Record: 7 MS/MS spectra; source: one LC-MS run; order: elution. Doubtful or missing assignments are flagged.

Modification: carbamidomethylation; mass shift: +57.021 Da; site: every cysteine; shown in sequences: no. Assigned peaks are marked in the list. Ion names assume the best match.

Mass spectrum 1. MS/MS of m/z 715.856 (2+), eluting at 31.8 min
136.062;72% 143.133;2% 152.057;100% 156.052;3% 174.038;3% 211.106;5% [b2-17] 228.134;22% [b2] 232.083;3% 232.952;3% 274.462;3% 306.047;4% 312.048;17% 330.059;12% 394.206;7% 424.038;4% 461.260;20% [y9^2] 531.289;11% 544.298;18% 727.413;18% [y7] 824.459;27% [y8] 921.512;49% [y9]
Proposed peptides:
* VQTT(ph)PPPAVQGQK: 50%
* VQT(ph)TPPPAVQGQK: 40%
These differ only in where the modification sits.

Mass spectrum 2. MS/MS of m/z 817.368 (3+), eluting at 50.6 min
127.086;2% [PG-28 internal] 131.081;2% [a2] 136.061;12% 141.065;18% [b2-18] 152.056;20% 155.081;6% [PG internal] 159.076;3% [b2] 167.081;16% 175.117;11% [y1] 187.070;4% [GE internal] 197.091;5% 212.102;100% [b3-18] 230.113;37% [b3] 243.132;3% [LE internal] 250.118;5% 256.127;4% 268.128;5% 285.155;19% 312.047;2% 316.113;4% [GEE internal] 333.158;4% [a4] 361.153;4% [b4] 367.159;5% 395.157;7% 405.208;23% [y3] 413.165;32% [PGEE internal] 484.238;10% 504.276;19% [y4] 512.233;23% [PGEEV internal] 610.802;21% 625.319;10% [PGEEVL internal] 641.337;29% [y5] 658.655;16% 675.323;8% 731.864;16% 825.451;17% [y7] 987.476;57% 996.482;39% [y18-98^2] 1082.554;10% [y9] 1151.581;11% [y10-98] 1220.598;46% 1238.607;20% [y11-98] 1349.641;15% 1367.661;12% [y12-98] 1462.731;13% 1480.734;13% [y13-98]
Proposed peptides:
* GTAMPGEEVLESS(ph)QEALHVTER: 85%
* GTAMPGEEVLES(ph)SQEALHVTER: 15%
These differ only in where the modification sits.
Calculated monoisotopic mass: 2449.0832 Da

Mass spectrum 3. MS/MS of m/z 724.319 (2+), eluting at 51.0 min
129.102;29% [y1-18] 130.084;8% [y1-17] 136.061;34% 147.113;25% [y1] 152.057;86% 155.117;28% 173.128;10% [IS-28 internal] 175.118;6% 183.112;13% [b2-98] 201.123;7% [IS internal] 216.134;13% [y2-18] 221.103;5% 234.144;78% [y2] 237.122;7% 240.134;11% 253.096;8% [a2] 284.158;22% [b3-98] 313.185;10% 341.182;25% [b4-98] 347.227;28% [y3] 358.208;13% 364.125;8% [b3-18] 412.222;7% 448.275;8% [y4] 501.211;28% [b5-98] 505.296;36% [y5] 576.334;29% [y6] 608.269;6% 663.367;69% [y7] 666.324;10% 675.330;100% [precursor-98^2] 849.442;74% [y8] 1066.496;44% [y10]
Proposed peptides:
* S(ph)LTGCWSAGTISK: 85%
* SLT(ph)GCWSAGTISK: 15%
These differ only in where the modification sits.
Calculated monoisotopic mass: 1446.6214 Da

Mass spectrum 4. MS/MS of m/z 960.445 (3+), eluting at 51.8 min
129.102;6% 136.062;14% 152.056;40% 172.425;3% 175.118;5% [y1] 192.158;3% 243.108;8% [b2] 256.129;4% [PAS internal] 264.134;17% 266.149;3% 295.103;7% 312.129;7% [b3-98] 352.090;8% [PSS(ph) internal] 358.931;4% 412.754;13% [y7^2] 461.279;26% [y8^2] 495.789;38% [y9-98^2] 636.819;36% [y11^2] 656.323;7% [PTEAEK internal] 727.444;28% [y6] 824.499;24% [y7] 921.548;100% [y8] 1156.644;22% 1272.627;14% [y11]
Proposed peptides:
* NQS(ph)PTEAEKPASSSLPSS(ph)PPPQLLTR: 55%
* NQS(ph)PTEAEKPASSSLPS(ph)SPPPQLLTR: 10%
* NQSPTEAEKPAS(ph)SSLPSS(ph)PPPQLLTR: 5%
* NQSPTEAEKPASS(ph)SLPSS(ph)PPPQLLTR: 5%
These differ only in where the modification sits.

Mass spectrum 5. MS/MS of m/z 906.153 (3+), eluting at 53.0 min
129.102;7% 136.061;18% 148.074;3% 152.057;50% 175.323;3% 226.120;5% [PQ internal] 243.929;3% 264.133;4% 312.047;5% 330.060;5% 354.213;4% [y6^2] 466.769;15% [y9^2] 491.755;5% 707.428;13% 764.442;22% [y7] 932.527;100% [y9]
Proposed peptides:
* SKS(ph)PPKVPIVIQDDSLPAGPPPQIR: 40%
* S(ph)KSPPKVPIVIQDDSLPAGPPPQIR: 15%
* SKSPPKVPIVIQDDS(ph)LPAGPPPQIR: 5%
These differ only in where the modification sits.

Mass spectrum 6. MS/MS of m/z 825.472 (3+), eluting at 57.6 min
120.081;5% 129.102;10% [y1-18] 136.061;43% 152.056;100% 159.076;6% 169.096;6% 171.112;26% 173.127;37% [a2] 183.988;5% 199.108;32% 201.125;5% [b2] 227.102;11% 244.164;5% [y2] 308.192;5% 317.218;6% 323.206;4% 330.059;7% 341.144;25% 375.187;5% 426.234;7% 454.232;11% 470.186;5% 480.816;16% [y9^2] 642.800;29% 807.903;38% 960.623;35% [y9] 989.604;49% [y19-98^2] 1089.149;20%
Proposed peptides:
* SLPTPAVLLS(ph)PTKEPPPLLAKPK: 45%
* SLPTPAVLLSPT(ph)KEPPPLLAKPK: 15%
These differ only in where the modification sits.

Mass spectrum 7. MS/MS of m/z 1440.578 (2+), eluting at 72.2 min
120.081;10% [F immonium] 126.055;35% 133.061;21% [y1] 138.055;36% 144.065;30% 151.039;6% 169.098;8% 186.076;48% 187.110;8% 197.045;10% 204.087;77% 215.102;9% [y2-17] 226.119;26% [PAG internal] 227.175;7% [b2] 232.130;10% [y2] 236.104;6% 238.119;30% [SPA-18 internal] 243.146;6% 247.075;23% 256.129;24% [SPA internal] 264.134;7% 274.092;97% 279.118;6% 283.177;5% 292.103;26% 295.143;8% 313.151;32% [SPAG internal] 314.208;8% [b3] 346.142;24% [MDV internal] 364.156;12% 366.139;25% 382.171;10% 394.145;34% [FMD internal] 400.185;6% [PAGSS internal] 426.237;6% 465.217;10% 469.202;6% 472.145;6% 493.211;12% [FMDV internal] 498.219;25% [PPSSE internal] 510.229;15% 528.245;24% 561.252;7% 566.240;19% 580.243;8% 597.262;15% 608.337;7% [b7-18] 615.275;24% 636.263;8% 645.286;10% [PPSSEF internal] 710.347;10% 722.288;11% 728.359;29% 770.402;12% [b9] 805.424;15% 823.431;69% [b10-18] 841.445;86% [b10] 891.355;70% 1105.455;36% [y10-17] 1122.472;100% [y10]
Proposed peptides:
* LLSPAGSSGAPAS(ph)PACSS(ph)PPSSEFMDVN: 75%
* LLSPAGSSGAPAS(ph)PACS(ph)SPPSSEFMDVN: 10%
These differ only in where the modification sits.

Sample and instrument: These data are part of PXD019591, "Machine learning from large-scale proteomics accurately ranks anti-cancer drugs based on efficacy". The biological material was derived from Homo sapiens. The sample: material: cancer cell line. The protease used was trypsin. The peptides were measured on Q Exactive Plus.